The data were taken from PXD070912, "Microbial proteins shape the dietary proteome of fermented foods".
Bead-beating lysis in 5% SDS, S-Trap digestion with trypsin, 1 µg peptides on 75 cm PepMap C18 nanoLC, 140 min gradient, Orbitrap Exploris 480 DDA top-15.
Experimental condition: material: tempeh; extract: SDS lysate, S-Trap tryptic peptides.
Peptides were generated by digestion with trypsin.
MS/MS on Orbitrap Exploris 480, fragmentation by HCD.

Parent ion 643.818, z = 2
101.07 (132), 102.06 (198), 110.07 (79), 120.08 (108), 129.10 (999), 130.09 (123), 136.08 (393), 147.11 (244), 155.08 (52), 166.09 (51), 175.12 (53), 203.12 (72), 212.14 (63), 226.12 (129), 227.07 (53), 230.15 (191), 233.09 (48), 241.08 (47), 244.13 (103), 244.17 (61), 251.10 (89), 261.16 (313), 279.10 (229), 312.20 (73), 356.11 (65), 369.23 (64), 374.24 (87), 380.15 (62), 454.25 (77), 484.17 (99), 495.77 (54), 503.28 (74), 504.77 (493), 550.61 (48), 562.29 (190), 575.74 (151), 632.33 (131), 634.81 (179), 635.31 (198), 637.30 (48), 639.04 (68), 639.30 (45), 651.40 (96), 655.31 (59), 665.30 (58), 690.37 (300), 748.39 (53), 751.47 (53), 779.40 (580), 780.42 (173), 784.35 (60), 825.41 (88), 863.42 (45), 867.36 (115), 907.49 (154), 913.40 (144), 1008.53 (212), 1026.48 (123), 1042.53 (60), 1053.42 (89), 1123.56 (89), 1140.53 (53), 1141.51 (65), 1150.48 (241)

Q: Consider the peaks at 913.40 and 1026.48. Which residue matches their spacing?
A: Spacing 113.08 -> leucine or isoleucine (L/I), residue mass 113.08.

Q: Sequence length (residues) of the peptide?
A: The peptide has 10 residues.

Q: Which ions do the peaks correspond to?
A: y1+ +K = 147.11, y2+ +N = 261.16, y3+ +I = 374.24, y4+ +E = 503.28, y5+ +E = 632.33, y6+ +F = 779.40, y7+ +K = 907.49, y7++ = 454.25, y8+ +T = 1008.53, y8++ = 504.77, y9+ +D = 1123.56, y9++ = 562.29, b2+ +YD = 279.10, b3+ +T = 380.15, b5+ +KF = 655.31, b6+ +E = 784.35, b7+ +E = 913.40, b8+ +I = 1026.48, b9+ +N = 1140.53, y1-H2O+ = 129.10, y1-NH3+ = 130.09, y2-NH3+ = 244.13, y8-H2O++ = 495.77, b5-H2O+ = 637.30, a2+ = 251.10, precursor-H2O++ = 634.81, precursor-NH3++ = 635.31, int. TK-H2O = 212.14, int. TK = 230.15, imm(E) = 102.06, imm(F) = 120.08, imm(Y) = 136.08

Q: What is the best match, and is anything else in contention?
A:
  YDTKFEEINK: confident

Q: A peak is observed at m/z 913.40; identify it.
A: You are looking at b7+ at m/z 913.40, which corresponds to the first 7 residues (YDTKFEE), charge 1+.

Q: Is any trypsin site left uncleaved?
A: 1, on the C-terminal side of K4.

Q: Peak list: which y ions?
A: y1, y2, y3, y4, y5, y6, y7, y8 and y9.